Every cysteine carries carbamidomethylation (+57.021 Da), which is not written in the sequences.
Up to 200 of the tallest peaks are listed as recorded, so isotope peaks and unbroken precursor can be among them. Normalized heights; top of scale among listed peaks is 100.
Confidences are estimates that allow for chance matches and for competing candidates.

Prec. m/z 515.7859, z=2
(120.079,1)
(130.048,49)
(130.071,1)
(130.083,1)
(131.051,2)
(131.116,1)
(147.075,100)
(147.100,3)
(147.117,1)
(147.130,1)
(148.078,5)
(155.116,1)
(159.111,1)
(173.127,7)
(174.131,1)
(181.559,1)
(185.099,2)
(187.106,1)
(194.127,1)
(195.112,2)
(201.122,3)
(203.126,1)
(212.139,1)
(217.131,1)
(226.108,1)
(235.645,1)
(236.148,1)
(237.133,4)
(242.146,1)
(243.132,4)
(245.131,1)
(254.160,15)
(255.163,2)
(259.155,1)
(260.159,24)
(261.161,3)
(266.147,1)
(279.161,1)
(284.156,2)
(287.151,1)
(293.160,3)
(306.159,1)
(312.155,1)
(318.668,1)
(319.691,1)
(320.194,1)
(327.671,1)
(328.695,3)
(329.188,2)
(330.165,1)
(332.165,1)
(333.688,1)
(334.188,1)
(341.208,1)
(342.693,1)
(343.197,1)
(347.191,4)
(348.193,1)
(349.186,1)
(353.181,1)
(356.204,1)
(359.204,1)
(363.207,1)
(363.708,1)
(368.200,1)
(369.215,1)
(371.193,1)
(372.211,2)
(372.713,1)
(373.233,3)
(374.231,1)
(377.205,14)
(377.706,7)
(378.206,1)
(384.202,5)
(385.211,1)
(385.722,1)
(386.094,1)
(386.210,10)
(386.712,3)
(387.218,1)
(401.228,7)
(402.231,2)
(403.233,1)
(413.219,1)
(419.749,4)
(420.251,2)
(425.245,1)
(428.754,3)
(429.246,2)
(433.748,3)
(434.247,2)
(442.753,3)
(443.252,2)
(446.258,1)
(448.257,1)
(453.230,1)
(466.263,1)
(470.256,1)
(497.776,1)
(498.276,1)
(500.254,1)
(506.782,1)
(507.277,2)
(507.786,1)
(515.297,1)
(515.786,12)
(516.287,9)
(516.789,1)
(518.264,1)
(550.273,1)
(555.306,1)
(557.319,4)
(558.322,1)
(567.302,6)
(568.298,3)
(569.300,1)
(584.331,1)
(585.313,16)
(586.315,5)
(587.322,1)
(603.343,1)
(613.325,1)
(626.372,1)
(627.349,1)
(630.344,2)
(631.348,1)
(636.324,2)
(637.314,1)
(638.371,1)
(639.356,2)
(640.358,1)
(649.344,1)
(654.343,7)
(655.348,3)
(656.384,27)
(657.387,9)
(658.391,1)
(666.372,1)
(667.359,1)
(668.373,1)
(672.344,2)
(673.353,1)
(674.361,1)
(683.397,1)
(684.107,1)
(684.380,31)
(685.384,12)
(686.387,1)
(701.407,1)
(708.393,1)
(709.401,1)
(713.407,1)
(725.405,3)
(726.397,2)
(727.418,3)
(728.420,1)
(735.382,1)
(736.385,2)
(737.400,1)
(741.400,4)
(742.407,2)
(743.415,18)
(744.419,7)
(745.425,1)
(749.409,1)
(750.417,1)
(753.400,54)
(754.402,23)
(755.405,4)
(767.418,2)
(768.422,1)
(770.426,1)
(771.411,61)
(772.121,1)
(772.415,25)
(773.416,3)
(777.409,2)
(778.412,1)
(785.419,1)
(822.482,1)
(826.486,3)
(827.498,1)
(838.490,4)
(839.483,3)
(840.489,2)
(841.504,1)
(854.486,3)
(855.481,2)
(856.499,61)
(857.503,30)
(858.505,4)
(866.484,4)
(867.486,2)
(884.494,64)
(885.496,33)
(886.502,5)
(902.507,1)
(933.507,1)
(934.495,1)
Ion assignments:
- 147.075: y1 +Q
- 260.159: y2 +L
- 347.191: y3 +S
- 446.258: y4 +V
- 630.344: y6 +PS
- 777.409: y7 +F
- 933.507: y8 +R
- 254.160: b2 +PR
- 401.228: b3 +F
- 498.276: b4 +P
- 585.313: b5 +S
- 293.160: b5^2
- 684.380: b6 +V
- 342.693: b6^2
- 771.411: b7 +S
- 386.210: b7^2
- 884.494: b8 +L
- 442.753: b8^2
- 130.048: y1-NH3
- 242.146: y2-H2O
- 243.132: y2-NH3
- 330.165: y3-NH3
- 613.325: y6-NH3
- 237.133: b2-NH3
- 384.202: b3-NH3
- 567.302: b5-H2O
- 284.156: b5-H2O^2
- 666.372: b6-H2O
- 667.359: b6-NH3
- 333.688: b6-H2O^2
- 753.400: b7-H2O
- 377.205: b7-H2O^2
- 866.484: b8-H2O
- 433.748: b8-H2O^2
- 373.233: a3
- 557.319: a5
- 656.384: a6
- 743.415: a7
- 856.499: a8
- 506.782: parent-H2O^2
- 507.277: parent-NH3^2
- 515.786: parent^2
- 159.111: internal SV-CO
- 173.127: internal SL-CO
- 187.106: internal SV
- 201.122: internal SL
- 371.193: internal PSVS
- 120.079: F immonium
- 131.051: y1-NH3 13C
- 174.131: internal SL-CO 13C
- 255.163: b2 13C
- 261.161: y2 13C
- 343.197: b6^2 13C
- 348.193: y3 13C
- 377.706: b7-H2O^2 13C
- 378.206: b7-H2O^2 13C2
- 386.712: b7^2 13C
- 402.231: b3 13C
- 403.233: b3 13C2
- 434.247: b8-H2O^2 13C
- 443.252: b8^2 13C
- 516.287: parent^2 13C
- 516.789: parent^2 13C2
- 558.322: a5 13C
- 586.315: b5 13C
- 587.322: b5 13C2
- 631.348: y6 13C
- 657.387: a6 13C
- 658.391: a6 13C2
- 685.384: b6 13C
- 686.387: b6 13C2
- 744.419: a7 13C
- 745.425: a7 13C2
- 754.402: b7-H2O 13C
- 755.405: b7-H2O 13C2
- 772.415: b7 13C
- 773.416: b7 13C2
- 778.412: y7 13C
- 857.503: a8 13C
- 858.505: a8 13C2
- 867.486: b8-H2O 13C
- 885.496: b8 13C
- 886.502: b8 13C2
Best match: PRFPSVSLQ (0.99)
Modifications: none
Elemental formula: C47H75N13O13
Calculated monoisotopic mass: 1029.5607 Da
Bonds covered: 8 of 8
Protein: Proline-rich protein 4 (PRR4, Q16378)
Taxon: Homo sapiens
Observed mass: 1029.557 Da
Order not shown by the fragments: none

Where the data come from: Sample source (organism): Homo sapiens. Experimental condition: material: tear fluid; extract: endogenous peptides (10 kDa filtrate). Sample preparation did not include digestion with a protease. Spectra were recorded on Orbitrap Eclipse using HCD fragmentation.